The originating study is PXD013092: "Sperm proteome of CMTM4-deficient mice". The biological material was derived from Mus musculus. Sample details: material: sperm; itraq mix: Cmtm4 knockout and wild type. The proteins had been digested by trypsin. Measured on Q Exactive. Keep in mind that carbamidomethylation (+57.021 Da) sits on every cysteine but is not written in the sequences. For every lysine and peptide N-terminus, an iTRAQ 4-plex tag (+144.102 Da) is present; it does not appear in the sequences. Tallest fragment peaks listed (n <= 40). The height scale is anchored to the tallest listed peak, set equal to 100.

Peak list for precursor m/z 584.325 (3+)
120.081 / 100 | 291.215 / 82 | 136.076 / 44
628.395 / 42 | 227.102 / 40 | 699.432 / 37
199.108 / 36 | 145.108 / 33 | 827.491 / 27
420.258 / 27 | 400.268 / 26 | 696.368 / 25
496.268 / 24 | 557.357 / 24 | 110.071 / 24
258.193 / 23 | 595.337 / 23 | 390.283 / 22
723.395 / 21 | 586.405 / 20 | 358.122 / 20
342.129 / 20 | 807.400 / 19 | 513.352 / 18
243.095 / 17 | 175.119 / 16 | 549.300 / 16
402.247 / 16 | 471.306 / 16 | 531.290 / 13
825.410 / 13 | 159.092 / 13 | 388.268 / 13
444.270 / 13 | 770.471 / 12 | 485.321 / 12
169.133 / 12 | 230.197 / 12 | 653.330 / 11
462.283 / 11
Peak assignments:
- 291.215: y1
- 420.258: y2
- 549.300: y3
- 696.368: y4
- 825.410: y5
- 444.270: b2
- 557.357: b3
- 628.395: b4
- 699.432: b5
- 770.471: b6
- 827.491: b7
- 402.247: y2-H2O
- 531.290: y3-H2O
- 807.400: y5-H2O
- 120.081: F immonium
- 159.092: W immonium
- 145.108: tag ion
Sequences that fit:
1) WLLAAAGVEFEEK | confident, 98%
PTMs: only the fixed ones | Monoisotopic mass: 1749.9545 Da | Share of listed intensity explained: 52% | Bond coverage: 11 of 12 | Neutral mass: 1749.953 Da | Order taken from the database: W1-L2